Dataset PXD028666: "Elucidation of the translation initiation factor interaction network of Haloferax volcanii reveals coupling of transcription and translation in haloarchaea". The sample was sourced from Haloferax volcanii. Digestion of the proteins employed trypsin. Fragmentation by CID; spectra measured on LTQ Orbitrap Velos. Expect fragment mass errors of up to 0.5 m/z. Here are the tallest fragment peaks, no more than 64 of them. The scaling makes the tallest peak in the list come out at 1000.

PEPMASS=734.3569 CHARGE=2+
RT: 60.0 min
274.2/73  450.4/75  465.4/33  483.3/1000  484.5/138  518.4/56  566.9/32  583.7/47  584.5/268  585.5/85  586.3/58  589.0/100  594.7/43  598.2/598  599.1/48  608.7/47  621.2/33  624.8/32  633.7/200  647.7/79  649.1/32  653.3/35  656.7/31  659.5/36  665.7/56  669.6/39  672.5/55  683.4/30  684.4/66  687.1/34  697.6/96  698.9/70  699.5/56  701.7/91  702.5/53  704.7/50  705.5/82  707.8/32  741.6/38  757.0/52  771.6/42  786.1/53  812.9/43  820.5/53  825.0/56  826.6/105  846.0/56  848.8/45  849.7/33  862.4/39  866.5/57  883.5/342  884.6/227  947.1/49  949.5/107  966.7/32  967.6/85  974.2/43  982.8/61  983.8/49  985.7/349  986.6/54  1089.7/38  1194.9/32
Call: SDAPDVGELTPPNR (very high)
Modifications: none
Elemental formula: C61H98N18O24
Calculated monoisotopic mass: 1466.7001 Da
From protein: Alanine--glyoxylate aminotransferase family protein (FQA18_13340, A0A6C0UX50)
Order not shown by the fragments: S1-D2, P4-D5, P11-R14
Peak labels:
483.3: y4
584.5: y5
697.6: y6
826.6: y7
883.5: y8
982.8: y9
1194.9: y11
598.2: y11^2
633.7: y12^2
274.2: b3
771.6: b8
985.7: b10
465.4: y4-18
589.0: y11-18^2
967.6: b10-18
484.5: y4 13C
983.8: y9 13C
986.6: b10 13C